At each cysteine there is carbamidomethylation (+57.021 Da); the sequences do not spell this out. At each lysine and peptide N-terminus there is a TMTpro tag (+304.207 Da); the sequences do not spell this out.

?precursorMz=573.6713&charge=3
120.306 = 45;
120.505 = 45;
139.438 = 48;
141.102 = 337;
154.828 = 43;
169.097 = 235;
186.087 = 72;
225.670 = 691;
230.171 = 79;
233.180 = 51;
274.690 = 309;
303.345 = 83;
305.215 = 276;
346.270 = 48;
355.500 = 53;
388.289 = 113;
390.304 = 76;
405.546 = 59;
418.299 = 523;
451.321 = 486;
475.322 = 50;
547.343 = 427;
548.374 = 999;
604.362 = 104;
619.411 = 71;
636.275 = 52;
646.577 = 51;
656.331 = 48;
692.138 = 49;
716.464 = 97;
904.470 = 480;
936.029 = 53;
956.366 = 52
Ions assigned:
451.321	y1 +K
548.374	y2 +P
274.690	y2++
619.411	y3 +A
716.464	y4 +P
418.299	b1 +L
547.343	b2 +E
604.362	b3 +G
904.470	b6 +QGD
390.304	a1
141.102	int PA-CO
169.097	int PA
186.087	int GQ
305.215	intact tag
Leading candidate: LEGQGDVPAPK
How sure: confident
PTMs: only the fixed ones; Monoisotopic mass: 1717.9860 Da; Intensity explained: 72%; Bond coverage: 8 of 10; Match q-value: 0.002; From protein: Protein SGT1 homolog (Sugt1, B0BN85); Neutral mass: 1717.992 Da; Residues the ladder does not order: Q4-D6

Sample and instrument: The analysed material came from Rattus norvegicus. Sample details: material: whole brain. Protease: trypsin. Instrument and fragmentation method: Orbitrap Fusion, HCD.